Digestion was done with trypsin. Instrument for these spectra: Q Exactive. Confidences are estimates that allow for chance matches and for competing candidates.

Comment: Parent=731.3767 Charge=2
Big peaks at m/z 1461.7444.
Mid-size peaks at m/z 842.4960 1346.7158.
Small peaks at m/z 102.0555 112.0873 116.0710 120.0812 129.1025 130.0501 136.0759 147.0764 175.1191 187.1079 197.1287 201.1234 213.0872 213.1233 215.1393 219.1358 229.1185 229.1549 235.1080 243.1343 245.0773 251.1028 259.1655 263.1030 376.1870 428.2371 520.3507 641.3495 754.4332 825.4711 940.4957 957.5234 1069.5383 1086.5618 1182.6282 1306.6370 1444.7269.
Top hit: DFLEDALNVNRR - confident
PTMs: none; Elemental formula: C62H100N20O21; Calculated mass: 1460.7372 Da; Mass error: +1.1 ppm; Matched intensity: 80%; Backbone bonds with an ion: 6 of 11; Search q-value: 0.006; Stretches of unproven order: A6-R11
Fragment assignments:
| m/z | ion |
|---|---|
| 1461.7444 | prec |
| 1346.7158 | y(11) |
| 842.4960 | y(7) |
| 263.1030 | b(2) |
| 235.1080 | a(2) |
| 120.0812 | Imm-F |
| 175.1191 | y(1) |
| 1069.5383 | y(9)-NH3 |
| 940.4957 | y(8)-NH3 |
| 957.5234 | y(8) |
| 102.0555 | Imm-E |
| 641.3495 | y(5)-NH3 |
| 754.4332 | y(6)-NH3 |
| 112.0873 | Imm-R-NH3 |
| 825.4711 | y(7)-NH3 |
| 376.1870 | b(3) |
| 1182.6282 | y(10)-NH3 |
| 1086.5618 | y(9) |
| 428.2371 | y(3)-NH3 |